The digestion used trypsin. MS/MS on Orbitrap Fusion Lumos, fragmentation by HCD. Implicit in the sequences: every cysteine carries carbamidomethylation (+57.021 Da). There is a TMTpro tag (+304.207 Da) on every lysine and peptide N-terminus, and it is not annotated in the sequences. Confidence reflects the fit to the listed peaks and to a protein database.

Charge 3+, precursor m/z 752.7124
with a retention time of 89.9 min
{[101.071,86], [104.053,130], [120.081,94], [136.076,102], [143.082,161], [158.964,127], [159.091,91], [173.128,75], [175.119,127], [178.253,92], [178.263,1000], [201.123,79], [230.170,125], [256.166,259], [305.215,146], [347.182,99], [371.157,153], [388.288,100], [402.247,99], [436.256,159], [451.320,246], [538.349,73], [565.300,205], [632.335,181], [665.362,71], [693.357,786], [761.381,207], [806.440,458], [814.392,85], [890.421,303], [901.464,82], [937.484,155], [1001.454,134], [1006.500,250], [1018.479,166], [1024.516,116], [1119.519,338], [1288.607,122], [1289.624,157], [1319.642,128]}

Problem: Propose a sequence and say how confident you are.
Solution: MEQLMSITQEETENLR
Assignment confidence: 0.99

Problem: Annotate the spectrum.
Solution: Q immonium (101.071) | M immonium (104.053) | int. SI-CO (173.128) | y(1) (175.119) | int. SI (201.123) | whole tag (305.215) | y(3) (402.247) | b(1) (436.256) | b(2) (565.300) | y(5) (632.335) | a(3) (665.362) | b(3) (693.357) | y(6) (761.381) | b(4) (806.440) | y(7) (890.421) | b(5) (937.484) | y(8)-NH3 (1001.454) | b(6)-H2O (1006.500) | y(8) (1018.479) | b(6) (1024.516) | y(9) (1119.519) | y(11) (1319.642)